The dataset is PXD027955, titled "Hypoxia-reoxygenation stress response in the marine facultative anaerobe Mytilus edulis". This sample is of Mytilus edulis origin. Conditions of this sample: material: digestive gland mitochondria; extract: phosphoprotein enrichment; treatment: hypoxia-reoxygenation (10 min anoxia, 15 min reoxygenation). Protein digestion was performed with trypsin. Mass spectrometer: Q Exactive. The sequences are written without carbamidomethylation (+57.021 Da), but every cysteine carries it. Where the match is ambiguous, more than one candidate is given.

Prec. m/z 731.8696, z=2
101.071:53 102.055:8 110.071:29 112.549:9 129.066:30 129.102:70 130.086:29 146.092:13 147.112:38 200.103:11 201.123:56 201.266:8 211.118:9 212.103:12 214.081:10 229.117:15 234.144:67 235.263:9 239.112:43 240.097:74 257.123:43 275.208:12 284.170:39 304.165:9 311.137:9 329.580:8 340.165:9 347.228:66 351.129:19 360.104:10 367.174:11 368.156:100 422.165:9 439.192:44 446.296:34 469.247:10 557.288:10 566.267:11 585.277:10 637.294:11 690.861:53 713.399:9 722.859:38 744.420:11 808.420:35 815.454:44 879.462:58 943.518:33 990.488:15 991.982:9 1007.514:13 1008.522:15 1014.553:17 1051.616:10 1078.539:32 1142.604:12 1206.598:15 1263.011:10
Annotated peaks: 147.112 -> y1 | 234.144 -> y2 | 347.228 -> y3 | 446.296 -> y4 | 808.420 -> y7 | 879.462 -> y8 | 1007.514 -> y9 | 257.123 -> b2 | 129.102 -> y1-H2O | 130.086 -> y1-NH3 | 744.420 -> y7-CH4SO | 815.454 -> y8-CH4SO | 943.518 -> y9-CH4SO | 990.488 -> y9-NH3 | 1014.553 -> y10-CH4SO | 1142.604 -> y11-CH4SO | 239.112 -> b2-H2O | 240.097 -> b2-NH3 | 367.174 -> b3-H2O | 368.156 -> b3-NH3 | 439.192 -> b4-NH3 | 566.267 -> b5-H2O | 101.071 -> a1 | 722.859 -> precursor-H2O++ | 200.103 -> internal-QA | 201.123 -> internal-LS | 1008.522 -> y9 isotope
Likeliest peptide: QQQAQASM(+15.99)QVLSK
Match confidence: firm, 99%
Modified residues: oxidation on M8 | Chemical formula: C59H103N19O22S | Error: +0.0 ppm | Bond coverage: 8 of 12 | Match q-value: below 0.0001 | Measured neutral mass: 1461.725 Da